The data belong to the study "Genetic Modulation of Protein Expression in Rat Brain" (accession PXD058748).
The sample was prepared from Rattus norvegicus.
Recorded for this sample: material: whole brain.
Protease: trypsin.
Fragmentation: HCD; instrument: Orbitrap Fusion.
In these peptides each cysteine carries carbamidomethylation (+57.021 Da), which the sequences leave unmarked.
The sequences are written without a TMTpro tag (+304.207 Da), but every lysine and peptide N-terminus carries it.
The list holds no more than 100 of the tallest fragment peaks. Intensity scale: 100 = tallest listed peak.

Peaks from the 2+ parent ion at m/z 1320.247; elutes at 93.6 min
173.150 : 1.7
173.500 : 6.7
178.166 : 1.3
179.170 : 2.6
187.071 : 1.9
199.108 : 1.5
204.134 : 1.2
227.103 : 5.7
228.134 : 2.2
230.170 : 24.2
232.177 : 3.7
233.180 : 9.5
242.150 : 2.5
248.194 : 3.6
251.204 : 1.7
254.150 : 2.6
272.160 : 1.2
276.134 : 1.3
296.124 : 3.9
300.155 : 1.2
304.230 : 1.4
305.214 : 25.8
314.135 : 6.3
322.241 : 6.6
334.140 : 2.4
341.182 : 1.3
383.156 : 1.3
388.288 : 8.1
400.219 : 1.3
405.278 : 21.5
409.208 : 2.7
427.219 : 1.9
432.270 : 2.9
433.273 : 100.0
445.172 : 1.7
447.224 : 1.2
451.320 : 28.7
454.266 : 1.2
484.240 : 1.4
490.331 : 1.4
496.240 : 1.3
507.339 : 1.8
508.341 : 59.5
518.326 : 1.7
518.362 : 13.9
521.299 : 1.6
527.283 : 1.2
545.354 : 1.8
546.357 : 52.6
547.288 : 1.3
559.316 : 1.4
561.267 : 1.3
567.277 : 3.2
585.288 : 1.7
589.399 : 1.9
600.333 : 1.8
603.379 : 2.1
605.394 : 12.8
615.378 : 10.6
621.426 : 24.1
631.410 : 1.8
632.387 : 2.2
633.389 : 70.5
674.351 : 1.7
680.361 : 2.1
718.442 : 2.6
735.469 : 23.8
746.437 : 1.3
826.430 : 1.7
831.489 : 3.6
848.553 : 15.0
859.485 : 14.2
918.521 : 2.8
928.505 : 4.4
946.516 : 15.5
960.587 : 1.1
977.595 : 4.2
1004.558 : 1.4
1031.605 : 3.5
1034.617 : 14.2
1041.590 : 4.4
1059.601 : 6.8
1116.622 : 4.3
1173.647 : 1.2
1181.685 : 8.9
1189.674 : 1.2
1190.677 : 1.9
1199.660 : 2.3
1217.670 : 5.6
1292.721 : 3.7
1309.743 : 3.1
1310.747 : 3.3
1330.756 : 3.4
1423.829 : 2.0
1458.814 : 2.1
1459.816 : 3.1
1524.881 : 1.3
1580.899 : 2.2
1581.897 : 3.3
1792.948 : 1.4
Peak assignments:
- y1 +K, 451.320
- y2 +G, 508.341
- y3 +L, 621.426
- y4 +N, 735.469
- y5 +L, 848.553
- y6 +E, 977.595
- y7 +G, 1034.617
- y8 +F, 1181.685
- y9 +Q, 1309.743
- y12 +GTL, 1580.899
- b1 +Q, 433.273
- b2 +L, 546.357
- b3 +S, 633.389
- b5 +PE, 859.485
- b6 +S, 946.516
- b7 +L, 1059.601
- b8 +G, 1116.622
- b9 +T, 1217.670
- b10 +L, 1330.756
- b11 +Q, 1458.814
- y2-H2O, 490.331
- y4-NH3, 718.442
- y9-NH3, 1292.721
- b3-H2O, 615.378
- b6-H2O, 928.505
- b7-H2O, 1041.590
- b9-H2O, 1199.660
- a1, 405.278
- a2, 518.362
- a3, 605.394
- a5, 831.489
- a6, 918.521
- a7, 1031.605
- a9, 1189.674
- internal GE, 187.071
- internal PE-CO, 199.108
- internal PE, 227.103
- internal LN, 228.134
- internal LQ, 242.150
- internal LGT-H2O, 254.150
- internal LGT, 272.160
- internal QF, 276.134
- internal SPE-H2O, 296.124
- internal GEL, 300.155
- internal SPE, 314.135
- internal FGE, 334.140
- internal GTLQ, 400.219
- internal LSPE, 427.219
- internal FGEL, 447.224
- internal PESLG, 484.240
- internal PESLGT, 585.288
- intact tag, 305.214
- y9 isotope, 1310.747
- b11 isotope, 1459.816
- y12 isotope, 1581.897
Putative peptide: QLSPESLGTLQFGELNLGK (confidence 0.99)
Mods: only the fixed ones; Formula: C106[13C]14H197N25[15N]4O36; Calculated monoisotopic mass: 2638.4827 Da; Matched intensity: 83%; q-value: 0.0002; Observed mass: 2638.479 Da